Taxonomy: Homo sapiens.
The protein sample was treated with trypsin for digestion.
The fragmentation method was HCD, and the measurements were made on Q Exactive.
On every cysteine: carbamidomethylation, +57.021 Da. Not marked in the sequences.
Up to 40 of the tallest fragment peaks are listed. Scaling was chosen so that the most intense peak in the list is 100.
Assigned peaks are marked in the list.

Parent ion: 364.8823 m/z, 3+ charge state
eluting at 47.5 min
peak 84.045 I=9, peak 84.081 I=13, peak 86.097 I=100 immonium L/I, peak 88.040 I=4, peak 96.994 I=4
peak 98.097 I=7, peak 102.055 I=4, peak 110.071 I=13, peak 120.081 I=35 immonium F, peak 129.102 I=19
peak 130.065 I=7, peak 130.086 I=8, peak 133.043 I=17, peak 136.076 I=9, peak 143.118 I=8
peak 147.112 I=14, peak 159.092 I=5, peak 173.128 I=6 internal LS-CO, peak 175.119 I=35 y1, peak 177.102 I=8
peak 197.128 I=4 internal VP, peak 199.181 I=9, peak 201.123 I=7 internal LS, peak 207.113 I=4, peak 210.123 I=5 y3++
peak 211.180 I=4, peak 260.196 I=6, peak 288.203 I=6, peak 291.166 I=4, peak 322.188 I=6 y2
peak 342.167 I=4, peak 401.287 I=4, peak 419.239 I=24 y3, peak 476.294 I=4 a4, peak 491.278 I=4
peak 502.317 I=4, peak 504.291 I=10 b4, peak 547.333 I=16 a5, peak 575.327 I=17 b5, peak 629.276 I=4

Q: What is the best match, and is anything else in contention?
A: RLSFAVPFR - very strong

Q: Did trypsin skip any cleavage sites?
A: Cleavage did not occur after R1; the total is 1.

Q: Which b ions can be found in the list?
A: b4 and b5.